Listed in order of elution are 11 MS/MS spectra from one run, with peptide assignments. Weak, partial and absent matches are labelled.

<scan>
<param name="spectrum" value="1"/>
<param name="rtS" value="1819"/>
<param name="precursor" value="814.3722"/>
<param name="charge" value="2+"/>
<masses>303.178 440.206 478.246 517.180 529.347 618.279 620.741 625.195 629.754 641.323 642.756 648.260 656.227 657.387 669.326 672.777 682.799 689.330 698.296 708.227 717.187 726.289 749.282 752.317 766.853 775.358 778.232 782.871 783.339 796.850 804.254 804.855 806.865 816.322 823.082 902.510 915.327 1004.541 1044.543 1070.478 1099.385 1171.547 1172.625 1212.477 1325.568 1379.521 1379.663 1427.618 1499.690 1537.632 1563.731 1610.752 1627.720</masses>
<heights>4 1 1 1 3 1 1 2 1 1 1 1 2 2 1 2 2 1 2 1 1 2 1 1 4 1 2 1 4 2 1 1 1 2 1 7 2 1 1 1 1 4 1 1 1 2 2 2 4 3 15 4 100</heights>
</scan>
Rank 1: TM[+15.9949]DNM[+15.9949]TSSAQIIQR - 0.90
Bonds covered: 6 of 13
Ion assignments:
- 303.18: y2
- 529.35: y4
- 625.20: b5
- 708.23: b6-H2O
- 749.28: b7-CH4SO
- 902.51: y8
- 1099.39: b10
- 1212.48: b11
- 1325.57: b12
- 1379.66: y12

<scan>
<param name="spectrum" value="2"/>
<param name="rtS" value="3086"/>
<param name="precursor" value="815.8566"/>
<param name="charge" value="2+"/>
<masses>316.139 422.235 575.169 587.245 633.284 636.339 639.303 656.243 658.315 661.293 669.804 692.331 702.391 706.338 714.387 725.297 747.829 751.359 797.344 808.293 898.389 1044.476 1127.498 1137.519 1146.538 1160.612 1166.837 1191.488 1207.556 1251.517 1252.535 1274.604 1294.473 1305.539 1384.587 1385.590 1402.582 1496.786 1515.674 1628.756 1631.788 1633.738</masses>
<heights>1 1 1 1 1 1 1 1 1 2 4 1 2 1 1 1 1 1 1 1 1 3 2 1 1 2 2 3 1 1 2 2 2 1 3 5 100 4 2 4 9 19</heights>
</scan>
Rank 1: DIPNM[+15.9949]FM[+15.9949]DSAGSVSK - 0.90
Bonds covered: 5 of 14
Ion assignments:
- 587.25: b5
- 1044.48: y10
- 1127.50: y11-CH4SO
- 1191.49: y11
- 1305.54: y12
- 1384.59: y13-H2O
- 1385.59: y13-NH3
- 1402.58: y13
- 1515.67: y14

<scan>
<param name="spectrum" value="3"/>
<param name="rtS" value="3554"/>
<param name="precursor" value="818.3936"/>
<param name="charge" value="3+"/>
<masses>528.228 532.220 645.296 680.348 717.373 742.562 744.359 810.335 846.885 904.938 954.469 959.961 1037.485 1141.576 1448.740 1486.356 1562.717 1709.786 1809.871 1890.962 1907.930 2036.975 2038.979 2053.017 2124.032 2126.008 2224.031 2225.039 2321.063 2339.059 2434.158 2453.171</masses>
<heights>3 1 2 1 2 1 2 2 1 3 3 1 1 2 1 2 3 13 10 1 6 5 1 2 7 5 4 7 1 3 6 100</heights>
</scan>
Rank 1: LDTSEVVFNSKEQGSWGREER - 0.90
Bonds covered: 7 of 20
Ion assignments:
- 528.23: b5-H2O
- 846.89: y14-NH3^2
- 904.94: y15^2
- 954.47: y16^2
- 1562.72: y13
- 1709.79: y14
- 1907.93: y16
- 2036.98: y17
- 2124.03: y18
- 2225.04: y19
- 2453.17: parent

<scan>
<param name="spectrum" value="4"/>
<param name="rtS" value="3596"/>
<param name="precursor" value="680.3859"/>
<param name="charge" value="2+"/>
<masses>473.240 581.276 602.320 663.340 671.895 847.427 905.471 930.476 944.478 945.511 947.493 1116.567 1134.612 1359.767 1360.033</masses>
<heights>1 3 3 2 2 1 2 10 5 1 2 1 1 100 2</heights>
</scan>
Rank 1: LLSVPLREGYGR - 0.60 / other - 0.40
Ion assignments:
- 581.28: y5
- 930.48: y8-NH3
- 947.49: y8
- 1116.57: y10-NH3
- 1359.77: parent

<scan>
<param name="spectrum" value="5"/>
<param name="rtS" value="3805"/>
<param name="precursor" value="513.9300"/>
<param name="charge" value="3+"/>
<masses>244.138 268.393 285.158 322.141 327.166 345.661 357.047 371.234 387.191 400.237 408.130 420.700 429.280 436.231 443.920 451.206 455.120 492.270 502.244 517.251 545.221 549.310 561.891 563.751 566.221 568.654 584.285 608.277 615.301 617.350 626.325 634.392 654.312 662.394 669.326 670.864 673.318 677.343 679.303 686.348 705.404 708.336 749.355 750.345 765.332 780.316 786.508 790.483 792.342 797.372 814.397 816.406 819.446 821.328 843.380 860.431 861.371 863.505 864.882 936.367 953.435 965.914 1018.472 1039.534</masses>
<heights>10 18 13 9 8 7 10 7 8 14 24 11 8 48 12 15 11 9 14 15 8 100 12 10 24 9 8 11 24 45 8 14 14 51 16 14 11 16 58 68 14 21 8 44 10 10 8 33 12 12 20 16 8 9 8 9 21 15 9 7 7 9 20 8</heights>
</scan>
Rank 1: AAHGVLLQALDEM[+15.9949]R - 0.90
Bonds covered: 6 of 13
Ion assignments:
- 436.23: b5
- 549.31: b6
- 566.22: y4
- 662.39: b7
- 679.30: y5
- 750.35: y6
- 814.40: y7-CH4SO
- 861.37: y7-NH3

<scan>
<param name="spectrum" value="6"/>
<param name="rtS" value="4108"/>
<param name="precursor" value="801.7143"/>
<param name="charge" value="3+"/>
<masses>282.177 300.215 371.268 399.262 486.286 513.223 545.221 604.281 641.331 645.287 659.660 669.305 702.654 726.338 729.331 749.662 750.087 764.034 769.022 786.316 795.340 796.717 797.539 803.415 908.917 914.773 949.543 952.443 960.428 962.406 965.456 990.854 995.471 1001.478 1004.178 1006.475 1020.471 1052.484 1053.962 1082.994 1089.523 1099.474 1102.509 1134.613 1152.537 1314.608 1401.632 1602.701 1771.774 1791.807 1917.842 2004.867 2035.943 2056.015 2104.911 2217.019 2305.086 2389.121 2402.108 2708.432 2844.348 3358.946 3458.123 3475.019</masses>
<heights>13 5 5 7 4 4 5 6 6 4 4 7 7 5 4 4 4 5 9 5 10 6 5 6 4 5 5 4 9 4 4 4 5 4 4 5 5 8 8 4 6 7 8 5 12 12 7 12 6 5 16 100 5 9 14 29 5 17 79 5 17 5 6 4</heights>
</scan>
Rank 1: VSLVSGAQM[+15.9949]EAPQKEM[+15.9949]FEFSR - 0.90
Bonds covered: 6 of 20
Ion assignments:
- 282.18: b3-H2O
- 399.26: b4
- 486.29: b5
- 1001.48: b10-NH3
- 1020.47: y18-CH4SO^2
- 1052.48: y18^2
- 1089.52: b11
- 1152.54: y20^2
- 1314.61: y10
- 1771.77: y14-H2O
- 1917.84: y16
- 2004.87: y17
- 2217.02: y19

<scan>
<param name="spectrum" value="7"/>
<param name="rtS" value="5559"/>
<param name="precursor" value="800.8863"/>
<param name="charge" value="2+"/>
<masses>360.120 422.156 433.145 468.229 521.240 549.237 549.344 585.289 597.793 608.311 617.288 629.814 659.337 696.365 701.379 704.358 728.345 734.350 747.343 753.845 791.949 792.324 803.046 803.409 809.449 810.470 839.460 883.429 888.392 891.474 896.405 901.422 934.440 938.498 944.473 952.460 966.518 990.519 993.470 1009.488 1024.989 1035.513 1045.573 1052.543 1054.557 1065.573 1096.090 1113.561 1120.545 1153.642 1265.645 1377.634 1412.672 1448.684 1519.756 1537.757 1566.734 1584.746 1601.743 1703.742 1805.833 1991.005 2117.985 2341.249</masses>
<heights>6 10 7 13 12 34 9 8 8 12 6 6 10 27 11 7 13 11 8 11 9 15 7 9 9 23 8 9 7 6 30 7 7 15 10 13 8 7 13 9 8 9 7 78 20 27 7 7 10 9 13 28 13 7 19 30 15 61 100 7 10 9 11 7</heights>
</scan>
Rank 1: TSM[+15.9949]NVNEIFM[+15.9949]AIAK - 0.90
Bonds covered: 6 of 13
Ion assignments:
- 433.15: b4-NH3
- 549.24: b5
- 696.37: y6
- 792.32: b7
- 809.45: y7
- 888.39: b8-NH3
- 938.50: y8
- 1035.51: y9-NH3
- 1052.54: y9
- 1265.65: y11
- 1412.67: y12

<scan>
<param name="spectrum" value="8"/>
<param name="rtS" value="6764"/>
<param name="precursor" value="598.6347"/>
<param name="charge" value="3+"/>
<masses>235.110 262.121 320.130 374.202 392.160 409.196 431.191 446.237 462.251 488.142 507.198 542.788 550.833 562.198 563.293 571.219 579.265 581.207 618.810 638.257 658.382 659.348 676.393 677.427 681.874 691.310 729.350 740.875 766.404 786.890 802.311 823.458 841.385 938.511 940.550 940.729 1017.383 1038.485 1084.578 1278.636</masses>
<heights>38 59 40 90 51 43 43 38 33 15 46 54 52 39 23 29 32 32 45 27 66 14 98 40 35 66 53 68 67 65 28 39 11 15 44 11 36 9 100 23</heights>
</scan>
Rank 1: DFGNYLFNFASAATKK - 0.90
Bonds covered: 5 of 15
Ion assignments:
- 235.11: a2
- 320.13: b3
- 542.79: y10^2
- 658.38: y7-H2O
- 676.39: y7
- 766.40: y14^2
- 823.46: y8
- 1084.58: y10

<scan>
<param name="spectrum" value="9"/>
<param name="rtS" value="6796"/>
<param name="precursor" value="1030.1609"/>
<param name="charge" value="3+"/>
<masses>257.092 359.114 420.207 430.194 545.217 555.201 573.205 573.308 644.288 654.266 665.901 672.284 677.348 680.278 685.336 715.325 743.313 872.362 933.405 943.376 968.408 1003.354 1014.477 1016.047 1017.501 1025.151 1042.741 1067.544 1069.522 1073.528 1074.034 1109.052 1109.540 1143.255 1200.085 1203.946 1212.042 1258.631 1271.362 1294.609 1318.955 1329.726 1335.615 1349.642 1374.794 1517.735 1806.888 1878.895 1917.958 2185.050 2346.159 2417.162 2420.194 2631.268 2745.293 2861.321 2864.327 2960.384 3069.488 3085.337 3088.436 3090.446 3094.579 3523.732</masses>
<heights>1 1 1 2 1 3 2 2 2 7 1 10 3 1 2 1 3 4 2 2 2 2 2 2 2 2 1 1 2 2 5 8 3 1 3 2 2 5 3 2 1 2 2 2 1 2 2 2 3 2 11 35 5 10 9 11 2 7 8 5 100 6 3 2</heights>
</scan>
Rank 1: GAVDDDVAEADIISTVEFNHSGELLATGDK - 0.90
Bonds covered: 11 of 29
Ion assignments:
- 420.21: y4
- 545.22: a6
- 555.20: b6-H2O
- 573.21: b6
- 644.29: a7
- 654.27: b7-H2O
- 672.28: b7
- 715.33: a8
- 743.31: b8
- 872.36: b9
- 1073.53: y20^2
- 1109.05: y21^2
- 1109.54: y11-H2O
- 1200.09: y23-H2O^2
- 1258.63: y24^2
- 1517.74: y14
- 1917.96: y18
- 2346.16: y22
- 2417.16: y23
- 2631.27: y25
- 2861.32: y27
- 2960.38: y28
- 3088.44: parent

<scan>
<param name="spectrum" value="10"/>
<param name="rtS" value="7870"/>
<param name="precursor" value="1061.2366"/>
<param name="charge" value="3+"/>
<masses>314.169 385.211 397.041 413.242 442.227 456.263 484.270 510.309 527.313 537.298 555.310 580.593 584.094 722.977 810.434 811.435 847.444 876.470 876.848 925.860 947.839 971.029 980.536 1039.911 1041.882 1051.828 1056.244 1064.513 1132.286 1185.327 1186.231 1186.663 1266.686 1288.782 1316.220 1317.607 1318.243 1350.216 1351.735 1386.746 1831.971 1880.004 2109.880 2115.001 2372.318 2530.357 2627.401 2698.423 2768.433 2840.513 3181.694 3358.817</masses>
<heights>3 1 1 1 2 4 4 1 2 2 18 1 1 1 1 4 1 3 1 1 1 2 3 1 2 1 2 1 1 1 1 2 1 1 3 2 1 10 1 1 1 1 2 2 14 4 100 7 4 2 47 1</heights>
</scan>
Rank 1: LEVAAAPGTPAQPVAM[+15.9949]SLSADKFQVLLAELK - 0.60 / other - 0.40
Ion assignments:
- 314.17: internal LAE
- 413.24: b4
- 484.27: b5
- 527.31: a6
- 537.30: b6-H2O
- 555.31: b6
- 810.43: b9
- 980.54: y29^3
- 1039.91: parent-CH4SO^3
- 1186.66: y22^2
- 1880.00: y17
- 2372.32: y22
- 2530.36: y24
- 2627.40: y25
- 2698.42: y26
- 2840.51: y28
- 3181.69: parent

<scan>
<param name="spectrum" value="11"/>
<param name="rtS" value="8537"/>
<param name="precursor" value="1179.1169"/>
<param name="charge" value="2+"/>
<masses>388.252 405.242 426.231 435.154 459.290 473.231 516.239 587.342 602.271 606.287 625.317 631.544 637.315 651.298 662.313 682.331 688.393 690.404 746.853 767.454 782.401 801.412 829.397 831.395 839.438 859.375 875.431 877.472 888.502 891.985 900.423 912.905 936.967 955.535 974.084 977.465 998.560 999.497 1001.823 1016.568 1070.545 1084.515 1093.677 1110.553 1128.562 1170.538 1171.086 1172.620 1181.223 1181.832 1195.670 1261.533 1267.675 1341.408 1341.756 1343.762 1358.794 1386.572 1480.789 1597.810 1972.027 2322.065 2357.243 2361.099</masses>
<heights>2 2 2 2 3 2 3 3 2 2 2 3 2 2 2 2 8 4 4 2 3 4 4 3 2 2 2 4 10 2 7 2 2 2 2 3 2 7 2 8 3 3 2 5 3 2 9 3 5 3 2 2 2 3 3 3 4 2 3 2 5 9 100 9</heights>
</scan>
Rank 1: EEVAGTLEAVQTIQSITQALQK - 0.90
Bonds covered: 9 of 21
Ion assignments:
- 388.25: y3
- 459.29: y4
- 587.34: y5
- 682.33: b7-H2O
- 688.39: y6
- 829.40: b8
- 877.47: y16-NH3^2
- 888.50: y8
- 900.42: b9
- 998.56: y9-H2O
- 999.50: b10
- 1016.57: y9
- 2357.24: parent

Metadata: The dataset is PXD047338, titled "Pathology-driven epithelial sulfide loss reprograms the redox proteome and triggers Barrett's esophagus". The sample was taken from Homo sapiens. The study examines protein persulfidation and total proteome changes in esophageal epithelium across healthy squamous, reflux-exposed (GERD) and metaplastic (Barrett's esophagus) tissue from patients. Experimental models altering hydrogen sulfide levels are also used. Experimental condition: material: esophageal biopsy. The proteins underwent trypsin digestion. Spectra were acquired on timsTOF Pro 2.